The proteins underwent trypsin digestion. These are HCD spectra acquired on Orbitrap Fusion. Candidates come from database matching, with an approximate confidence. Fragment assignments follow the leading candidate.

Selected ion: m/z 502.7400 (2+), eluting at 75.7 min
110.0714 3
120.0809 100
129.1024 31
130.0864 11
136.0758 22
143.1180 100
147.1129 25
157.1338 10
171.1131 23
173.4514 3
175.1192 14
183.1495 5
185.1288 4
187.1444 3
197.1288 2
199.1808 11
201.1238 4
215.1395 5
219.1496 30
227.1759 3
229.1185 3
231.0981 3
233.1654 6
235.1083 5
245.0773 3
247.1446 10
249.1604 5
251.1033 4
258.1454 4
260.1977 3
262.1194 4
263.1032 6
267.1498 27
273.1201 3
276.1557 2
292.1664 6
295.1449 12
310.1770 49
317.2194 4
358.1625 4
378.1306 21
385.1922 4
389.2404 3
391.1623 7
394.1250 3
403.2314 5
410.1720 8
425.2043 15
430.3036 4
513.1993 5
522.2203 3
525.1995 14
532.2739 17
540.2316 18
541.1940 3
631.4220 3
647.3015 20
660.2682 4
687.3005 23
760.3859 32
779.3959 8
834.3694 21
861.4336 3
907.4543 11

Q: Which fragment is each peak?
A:
120.0809,Imm-F
129.1024,y1-H2O
130.0864,y1-NH3
136.0758,Imm-Y
143.1180,a2
147.1129,y1
171.1131,b2
219.1496,internal-VF-CO
235.1083,internal-FD-CO
247.1446,internal-VF
263.1032,internal-FD
267.1498,internal-FF-CO
292.1664,y2-H2O
295.1449,internal-FF
310.1770,y2
378.1306,internal-FDD
394.1250,internal-DDY
410.1720,internal-FFD
425.2043,y3
522.2203,y4-H2O
525.1995,internal-FFDD
540.2316,y4
541.1940,internal-FDDY
687.3005,y5
834.3694,y6

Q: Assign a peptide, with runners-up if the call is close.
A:
- AVFFDDYK - 99%

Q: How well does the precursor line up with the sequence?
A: +0.3 ppm, based on a calculated m/z of 502.7398.